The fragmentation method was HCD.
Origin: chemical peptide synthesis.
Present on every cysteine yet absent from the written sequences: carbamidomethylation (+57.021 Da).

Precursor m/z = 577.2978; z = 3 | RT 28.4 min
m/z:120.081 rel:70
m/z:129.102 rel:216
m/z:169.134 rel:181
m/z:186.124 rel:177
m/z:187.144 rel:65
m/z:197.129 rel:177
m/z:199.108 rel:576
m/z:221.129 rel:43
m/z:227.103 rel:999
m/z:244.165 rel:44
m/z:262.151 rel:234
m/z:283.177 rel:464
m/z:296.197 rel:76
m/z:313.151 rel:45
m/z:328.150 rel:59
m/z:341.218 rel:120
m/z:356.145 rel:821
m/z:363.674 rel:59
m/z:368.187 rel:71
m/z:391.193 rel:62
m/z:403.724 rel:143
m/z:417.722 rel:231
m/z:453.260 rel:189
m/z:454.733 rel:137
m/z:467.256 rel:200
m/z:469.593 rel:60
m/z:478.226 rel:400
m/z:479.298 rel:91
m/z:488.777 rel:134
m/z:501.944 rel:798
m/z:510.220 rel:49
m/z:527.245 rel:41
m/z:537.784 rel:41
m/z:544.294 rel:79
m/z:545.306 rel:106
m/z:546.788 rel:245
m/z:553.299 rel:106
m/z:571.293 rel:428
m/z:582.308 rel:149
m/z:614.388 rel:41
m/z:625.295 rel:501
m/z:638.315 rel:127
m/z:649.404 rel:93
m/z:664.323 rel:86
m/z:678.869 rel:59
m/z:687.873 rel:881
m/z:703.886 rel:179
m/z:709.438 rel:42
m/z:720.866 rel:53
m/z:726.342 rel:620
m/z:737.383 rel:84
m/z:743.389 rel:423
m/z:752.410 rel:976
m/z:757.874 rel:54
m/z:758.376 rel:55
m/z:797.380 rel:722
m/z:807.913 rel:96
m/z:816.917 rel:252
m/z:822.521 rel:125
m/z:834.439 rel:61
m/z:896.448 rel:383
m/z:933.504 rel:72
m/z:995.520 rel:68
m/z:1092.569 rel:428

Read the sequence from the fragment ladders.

Neutral mass 1728.872 Da (precursor m/z 577.2978, 3+).

y series read C-terminus first; origin at water plus a proton (19.018):
y2 262.151: +243.133 = perhaps D + K, or R + S (order unknown)
y3 391.193: +129.042 = E
y4 478.226: +87.033 = S
y5 625.295: +147.069 = F
y6 726.342: +101.047 = T
y7 797.380: +71.038 = A
y8 896.448: +99.068 = V
y9 995.520: +99.072 = V
y10 1092.569: +97.049 = P
Difference between MH+ and the last y ion: 637.31 = a gap, not read here

b ions, from the N-terminus, starting at a proton (1.007):
b2 227.103: +226.096 = perhaps E + P (order unknown)
b3 356.145: +129.042 = E
b5 510.220: +154.075 = perhaps G + P (order unknown)
b6 638.315: +128.095 = K
b8 834.439: +196.124 = perhaps P + V (order unknown)
b9 933.504: +99.065 = V

Combined: [226.096]E[154.075]KPVVATFSE[243.133]. These steps give only the mass of each gap.

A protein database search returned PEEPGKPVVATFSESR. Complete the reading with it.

- PE: calculated 226.095, observed 226.096
- PG: calculated 154.074, observed 154.075
- SR: calculated 243.133, observed 243.133
Total: 1728.868 Da calculated, 1728.872 Da from the precursor.

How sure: secure
Ions assigned: {"262.151": "y_2", "391.193": "y_3", "478.226": "y_4", "625.295": "y_5", "313.151": "y_5(2+)", "726.342": "y_6", "363.674": "y_6(2+)", "797.380": "y_7", "896.448": "y_8", "995.520": "y_9", "1092.569": "y_10", "546.788": "y_10(2+)", "687.873": "y_13(2+)", "816.917": "y_15(2+)", "227.103": "b_2", "356.145": "b_3", "510.220": "b_5", "638.315": "b_6", "368.187": "b_7(2+)", "834.439": "b_8", "417.722": "b_8(2+)", "933.504": "b_9", "467.256": "b_9(2+)", "553.299": "b_11(2+)", "537.784": "y_10-18(2+)", "678.869": "y_13-18(2+)", "743.389": "y_14-18(2+)", "807.913": "y_15-18(2+)", "544.294": "b_11-18(2+)", "199.108": "a_2", "328.150": "a_3", "571.293": "p-18(3+)", "169.134": "PV-28 internal", "186.124": "GK internal", "197.129": "PV internal", "283.177": "PGK internal", "296.197": "PVV internal", "479.298": "PGKPV internal", "120.081": "imm F"}